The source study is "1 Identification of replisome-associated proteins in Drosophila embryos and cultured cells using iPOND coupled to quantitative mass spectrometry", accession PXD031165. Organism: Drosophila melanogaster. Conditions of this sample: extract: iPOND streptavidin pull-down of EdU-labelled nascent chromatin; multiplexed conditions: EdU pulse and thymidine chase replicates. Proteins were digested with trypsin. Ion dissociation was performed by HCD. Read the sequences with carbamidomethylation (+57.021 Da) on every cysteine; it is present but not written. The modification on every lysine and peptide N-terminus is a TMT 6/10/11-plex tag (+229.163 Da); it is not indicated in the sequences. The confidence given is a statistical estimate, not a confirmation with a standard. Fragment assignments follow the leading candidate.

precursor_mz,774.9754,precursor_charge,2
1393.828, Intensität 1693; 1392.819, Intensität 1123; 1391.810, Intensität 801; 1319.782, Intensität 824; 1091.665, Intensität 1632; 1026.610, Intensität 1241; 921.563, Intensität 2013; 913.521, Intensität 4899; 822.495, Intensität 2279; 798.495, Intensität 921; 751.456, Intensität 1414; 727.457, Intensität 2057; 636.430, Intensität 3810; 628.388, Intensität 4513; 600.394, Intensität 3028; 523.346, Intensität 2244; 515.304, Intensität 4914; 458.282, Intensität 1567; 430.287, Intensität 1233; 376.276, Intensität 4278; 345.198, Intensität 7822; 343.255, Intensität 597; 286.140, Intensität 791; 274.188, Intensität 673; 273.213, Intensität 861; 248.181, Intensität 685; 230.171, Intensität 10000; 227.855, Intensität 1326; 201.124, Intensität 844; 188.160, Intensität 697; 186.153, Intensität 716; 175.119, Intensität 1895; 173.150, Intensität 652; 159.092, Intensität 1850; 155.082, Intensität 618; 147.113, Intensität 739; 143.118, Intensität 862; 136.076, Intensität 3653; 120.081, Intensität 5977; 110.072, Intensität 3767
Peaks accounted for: 230.171 (tag ion) | 345.198 (b1) | 120.081 (imm. F) | 515.304 (b3) | 913.521 (b7) | 628.388 (b4) | 376.276 (y1) | 636.430 (y3) | 600.394 (a4) | 822.495 (y5) | 523.346 (y2) | 727.457 (b5) | 921.563 (y6) | 1091.665 (y8) | 458.282 (b2) | 751.456 (y4) | 1026.610 (b8) | 430.287 (a2) | 798.495 (b6) | 286.140 (internal-VAD)
Leading candidate: DIGIVADLFK
How sure: very high, 99%
PTMs: only the fixed ones
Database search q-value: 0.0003
Source protein: LD07532p (wal, Q7KLW5)
Protein's organism: Drosophila melanogaster
Measured neutral mass: 1547.936 Da
Peptide ends: one end was not made by the enzyme